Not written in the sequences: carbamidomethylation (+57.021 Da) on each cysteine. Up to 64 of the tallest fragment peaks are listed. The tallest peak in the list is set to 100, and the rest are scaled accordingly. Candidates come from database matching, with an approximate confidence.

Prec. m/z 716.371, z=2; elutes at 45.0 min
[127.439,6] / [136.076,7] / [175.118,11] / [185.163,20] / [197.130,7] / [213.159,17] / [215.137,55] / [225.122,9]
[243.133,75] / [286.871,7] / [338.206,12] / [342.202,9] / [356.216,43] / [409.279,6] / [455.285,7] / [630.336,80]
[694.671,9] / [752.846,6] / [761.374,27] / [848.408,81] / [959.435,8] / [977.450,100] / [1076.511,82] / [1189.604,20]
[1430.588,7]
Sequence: EIIVESMPVQMR [secure]
Calculated monoisotopic mass: 1430.7262 Da | Intensity explained: 93% | Cleavages seen: 7 of 11
Identified fragments: y_1 175.118; y_5 630.336; y_6 761.374; y_7 848.408; y_8 977.450; y_9 1076.511; y_10 1189.604; b_2 243.133; b_3 356.216; b_4 455.285; y_8-H2O 959.435; b_2-H2O 225.122; b_3-H2O 338.206; a_2 215.137; internal-IV-CO 185.163; internal-PV 197.130; internal-IV 213.159; internal-IVE 342.202

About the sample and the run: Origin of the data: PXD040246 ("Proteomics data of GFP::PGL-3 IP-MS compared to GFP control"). The material is from Caenorhabditis elegans. Sample conditions: material: embryos; treatment: heat stress (26 °C); extract: GFP-Trap immunoprecipitation. Proteins were digested with trypsin. Instrument used: Orbitrap Exploris 480. Fragmentation used: HCD.